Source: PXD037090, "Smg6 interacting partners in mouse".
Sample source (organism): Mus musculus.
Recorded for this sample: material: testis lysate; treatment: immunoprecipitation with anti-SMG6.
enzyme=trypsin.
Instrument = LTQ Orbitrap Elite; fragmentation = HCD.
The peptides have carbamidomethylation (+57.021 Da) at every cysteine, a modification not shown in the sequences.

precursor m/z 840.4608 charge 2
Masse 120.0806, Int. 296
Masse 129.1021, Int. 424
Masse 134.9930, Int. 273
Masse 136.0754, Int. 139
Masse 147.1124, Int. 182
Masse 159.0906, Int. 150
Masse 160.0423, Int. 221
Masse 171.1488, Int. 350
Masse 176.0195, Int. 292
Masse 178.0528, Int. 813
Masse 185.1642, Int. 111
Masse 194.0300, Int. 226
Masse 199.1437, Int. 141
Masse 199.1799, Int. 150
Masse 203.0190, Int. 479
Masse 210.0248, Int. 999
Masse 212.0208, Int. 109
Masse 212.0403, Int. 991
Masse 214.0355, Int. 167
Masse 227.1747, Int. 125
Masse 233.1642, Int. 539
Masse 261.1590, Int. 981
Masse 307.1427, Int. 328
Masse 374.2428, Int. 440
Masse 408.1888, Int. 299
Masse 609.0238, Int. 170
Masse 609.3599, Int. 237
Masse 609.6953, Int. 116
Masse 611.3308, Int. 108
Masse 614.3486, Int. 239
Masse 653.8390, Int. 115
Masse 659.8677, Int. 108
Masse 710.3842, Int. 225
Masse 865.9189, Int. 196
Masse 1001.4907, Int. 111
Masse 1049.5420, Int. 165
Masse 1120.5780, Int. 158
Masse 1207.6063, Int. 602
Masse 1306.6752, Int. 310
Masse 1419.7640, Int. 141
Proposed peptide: FLLVSAGDRVTITCK - 99%
Chemical formula: C74H126N20O22S
Calculated mass: 1678.9076 Da
Mass error: -0.3 ppm
Bonds covered: 8 of 14
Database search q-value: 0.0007
Measured neutral mass: 1678.907 Da
Matched peaks: 147.1124: y1, 307.1427: y2, 408.1888: y3, 1049.5420: y9, 1120.5780: y10, 1207.6063: y11, 1306.6752: y12, 653.8390: y12(2+), 1419.7640: y13, 710.3842: y13(2+), 261.1590: b2, 374.2428: b3, 129.1021: y1-H2O, 233.1642: a2, 120.0806: immonium F